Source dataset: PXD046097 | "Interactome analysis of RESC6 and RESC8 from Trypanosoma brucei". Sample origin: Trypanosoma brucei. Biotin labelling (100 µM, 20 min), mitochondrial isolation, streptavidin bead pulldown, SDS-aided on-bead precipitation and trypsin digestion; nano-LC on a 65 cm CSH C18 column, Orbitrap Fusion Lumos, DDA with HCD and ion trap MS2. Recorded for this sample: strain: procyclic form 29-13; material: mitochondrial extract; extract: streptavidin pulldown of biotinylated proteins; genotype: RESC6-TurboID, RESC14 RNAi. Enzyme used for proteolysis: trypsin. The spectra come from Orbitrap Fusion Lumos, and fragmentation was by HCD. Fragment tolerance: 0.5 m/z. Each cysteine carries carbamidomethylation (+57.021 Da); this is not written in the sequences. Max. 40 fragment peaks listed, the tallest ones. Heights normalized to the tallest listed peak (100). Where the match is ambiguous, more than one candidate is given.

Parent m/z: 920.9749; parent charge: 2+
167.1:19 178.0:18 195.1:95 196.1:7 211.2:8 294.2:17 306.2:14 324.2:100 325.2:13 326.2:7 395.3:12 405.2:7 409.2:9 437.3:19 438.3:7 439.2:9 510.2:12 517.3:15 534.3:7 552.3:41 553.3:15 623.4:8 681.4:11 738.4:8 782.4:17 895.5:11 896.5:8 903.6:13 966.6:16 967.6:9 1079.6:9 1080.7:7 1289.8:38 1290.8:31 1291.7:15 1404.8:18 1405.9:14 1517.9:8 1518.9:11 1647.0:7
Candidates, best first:
  GHEIDPLLALTEEEFK 99%
Theoretical neutral mass: 1839.9254 Da
Mass error: +5.3 ppm
Explained intensity: 75%
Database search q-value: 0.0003
Explained peaks: [(167.1, "a2"), (195.1, "b2"), (294.2, "y2"), (306.2, "b3-H2O"), (324.2, "b3"), (405.2, "y3-H2O"), (409.2, "a4"), (437.3, "b4"), (438.3, "b4 isotope"), (552.3, "y4 or b5"), (681.4, "y5"), (782.4, "y6"), (895.5, "y7"), (896.5, "y7 isotope"), (966.6, "y8"), (967.6, "y8 isotope"), (1079.6, "y9"), (1080.7, "y9 isotope"), (1289.8, "y11"), (1290.8, "y11 isotope"), (1404.8, "y12"), (1405.9, "y12 isotope"), (1517.9, "y13"), (1647.0, "y14")]